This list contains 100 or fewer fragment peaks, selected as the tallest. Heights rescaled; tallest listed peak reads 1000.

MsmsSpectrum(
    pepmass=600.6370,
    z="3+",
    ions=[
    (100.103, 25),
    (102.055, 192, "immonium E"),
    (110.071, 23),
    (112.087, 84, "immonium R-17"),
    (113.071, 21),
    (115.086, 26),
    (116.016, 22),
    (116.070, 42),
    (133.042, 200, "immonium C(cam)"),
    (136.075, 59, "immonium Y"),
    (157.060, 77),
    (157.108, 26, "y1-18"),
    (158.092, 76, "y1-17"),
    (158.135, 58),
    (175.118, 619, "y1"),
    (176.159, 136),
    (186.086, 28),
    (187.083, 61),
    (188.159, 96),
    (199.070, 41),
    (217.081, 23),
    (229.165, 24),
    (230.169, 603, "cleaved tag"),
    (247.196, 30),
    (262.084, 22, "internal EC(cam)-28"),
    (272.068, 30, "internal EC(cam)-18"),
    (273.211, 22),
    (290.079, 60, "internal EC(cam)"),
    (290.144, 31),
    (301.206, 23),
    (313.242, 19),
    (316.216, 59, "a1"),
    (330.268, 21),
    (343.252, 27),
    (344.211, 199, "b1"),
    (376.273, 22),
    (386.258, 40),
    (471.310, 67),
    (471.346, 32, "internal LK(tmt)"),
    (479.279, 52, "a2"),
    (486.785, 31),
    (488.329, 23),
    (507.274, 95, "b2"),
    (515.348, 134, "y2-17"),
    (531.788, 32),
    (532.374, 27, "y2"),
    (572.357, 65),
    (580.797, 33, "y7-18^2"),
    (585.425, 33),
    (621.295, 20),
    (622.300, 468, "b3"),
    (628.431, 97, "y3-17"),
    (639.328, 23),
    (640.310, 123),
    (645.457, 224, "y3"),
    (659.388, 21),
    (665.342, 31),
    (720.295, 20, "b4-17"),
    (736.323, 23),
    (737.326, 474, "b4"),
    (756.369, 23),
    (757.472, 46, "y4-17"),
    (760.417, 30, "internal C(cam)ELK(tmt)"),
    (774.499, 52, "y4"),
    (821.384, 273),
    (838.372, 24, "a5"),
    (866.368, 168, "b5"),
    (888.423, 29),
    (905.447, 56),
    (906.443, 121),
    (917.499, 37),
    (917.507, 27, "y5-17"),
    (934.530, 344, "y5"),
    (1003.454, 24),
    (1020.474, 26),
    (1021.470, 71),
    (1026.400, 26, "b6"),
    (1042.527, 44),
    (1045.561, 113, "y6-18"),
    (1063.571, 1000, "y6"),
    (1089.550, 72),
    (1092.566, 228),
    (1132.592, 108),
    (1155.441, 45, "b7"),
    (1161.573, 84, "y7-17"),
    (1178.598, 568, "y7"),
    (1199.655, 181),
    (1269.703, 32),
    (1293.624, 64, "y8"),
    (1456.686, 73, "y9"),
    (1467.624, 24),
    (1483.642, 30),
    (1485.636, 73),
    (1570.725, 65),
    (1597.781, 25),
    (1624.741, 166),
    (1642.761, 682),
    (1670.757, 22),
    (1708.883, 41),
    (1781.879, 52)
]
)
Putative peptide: (tmt)-NYDN(deam)EC(cam)ELK(tmt)R, probability 99%
Precursor error: -1.9 ppm
Intensity explained: 62%
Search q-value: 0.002
Neutral mass: 1798.889 Da
Order not shown by the fragments: none

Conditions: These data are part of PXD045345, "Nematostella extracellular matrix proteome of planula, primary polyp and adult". Sample organism: Nematostella vectensis. Recorded for this sample: material: decellularized mesoglea (extracellular matrix). The enzyme used for digestion was trypsin. MS/MS acquired on Q Exactive.